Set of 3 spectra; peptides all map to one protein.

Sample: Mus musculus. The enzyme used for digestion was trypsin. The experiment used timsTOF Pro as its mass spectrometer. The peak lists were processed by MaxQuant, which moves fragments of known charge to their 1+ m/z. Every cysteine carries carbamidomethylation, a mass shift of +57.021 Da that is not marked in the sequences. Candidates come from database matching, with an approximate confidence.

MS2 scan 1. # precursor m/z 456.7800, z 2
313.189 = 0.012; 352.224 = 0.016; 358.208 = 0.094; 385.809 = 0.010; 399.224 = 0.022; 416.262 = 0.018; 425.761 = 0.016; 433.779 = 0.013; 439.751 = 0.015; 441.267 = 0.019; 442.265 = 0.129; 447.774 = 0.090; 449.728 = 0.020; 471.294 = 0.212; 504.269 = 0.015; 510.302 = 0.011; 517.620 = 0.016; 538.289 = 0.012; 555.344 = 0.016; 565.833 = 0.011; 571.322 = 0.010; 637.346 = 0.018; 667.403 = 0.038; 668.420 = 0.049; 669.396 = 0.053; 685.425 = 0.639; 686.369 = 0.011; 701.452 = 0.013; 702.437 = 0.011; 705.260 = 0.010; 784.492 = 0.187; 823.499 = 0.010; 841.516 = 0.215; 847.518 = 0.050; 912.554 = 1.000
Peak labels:
y3	358.21
b4	442.27
precursor-H2O++	447.77
y4	471.29
b5	555.34
b6	669.40
y5	685.43
y6	784.49
y7	841.52
precursor	912.55
Ranked matches: {"AGVK[hydroxyisobutyryl]INPK": 0.90}

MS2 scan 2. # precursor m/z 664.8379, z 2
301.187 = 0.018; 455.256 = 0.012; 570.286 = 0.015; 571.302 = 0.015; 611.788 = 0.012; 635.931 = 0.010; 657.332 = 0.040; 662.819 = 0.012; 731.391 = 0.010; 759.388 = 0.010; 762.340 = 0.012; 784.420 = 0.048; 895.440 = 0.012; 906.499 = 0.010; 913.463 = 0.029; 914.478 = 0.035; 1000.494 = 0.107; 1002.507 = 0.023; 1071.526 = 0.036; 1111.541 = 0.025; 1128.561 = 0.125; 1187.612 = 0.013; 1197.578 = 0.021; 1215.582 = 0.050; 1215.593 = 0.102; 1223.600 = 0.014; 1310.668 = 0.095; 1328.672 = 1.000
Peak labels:
y4	455.26
y5	570.29
a7	731.39
b7	759.39
y6	784.42
y7-H2O	895.44
y7	913.46
y8	1000.49
y9	1071.53
y10-NH3	1111.54
y10	1128.56
y11-H2O	1197.58
y11	1215.58
precursor	1328.67
Ranked matches: {"ISGASEK[hydroxyisobutyryl]DIVHS": 0.90}

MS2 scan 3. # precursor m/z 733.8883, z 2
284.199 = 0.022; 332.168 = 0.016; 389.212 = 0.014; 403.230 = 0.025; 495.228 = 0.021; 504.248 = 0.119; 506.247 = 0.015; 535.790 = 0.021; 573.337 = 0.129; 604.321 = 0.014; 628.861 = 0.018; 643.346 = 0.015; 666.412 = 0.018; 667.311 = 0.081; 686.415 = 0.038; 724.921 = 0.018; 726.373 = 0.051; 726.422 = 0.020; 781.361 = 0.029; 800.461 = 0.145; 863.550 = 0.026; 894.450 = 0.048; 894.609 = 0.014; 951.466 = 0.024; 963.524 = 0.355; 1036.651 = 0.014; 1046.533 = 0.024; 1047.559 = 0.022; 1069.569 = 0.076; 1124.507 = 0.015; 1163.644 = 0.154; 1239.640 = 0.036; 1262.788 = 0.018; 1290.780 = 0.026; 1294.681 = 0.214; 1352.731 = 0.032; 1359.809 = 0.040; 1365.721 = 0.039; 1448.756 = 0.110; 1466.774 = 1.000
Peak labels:
int LGL	284.20
y3	403.23
int MK[Lactyl]Y	495.23
b4	504.25
y5	573.34
b5	667.31
y6	686.42
b6	781.36
y7	800.46
b7	894.45
b8	951.47
y8	963.52
b9-H2O	1046.53
y9	1163.64
y10	1294.68
y11	1365.72
precursor	1466.77
Ranked matches: {"TAMK[Lactyl]YNLGLDLR": 0.90}

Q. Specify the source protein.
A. Glutamate dehydrogenase 1, mitochondrial (Glud1, P26443).

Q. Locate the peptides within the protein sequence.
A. AGVKINPK (184-191), ISGASEKDIVHS (497-508), TAMKYNLGLDLR (524-535).

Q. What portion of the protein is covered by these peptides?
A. Sequence coverage is 6% (32 of 558 residues).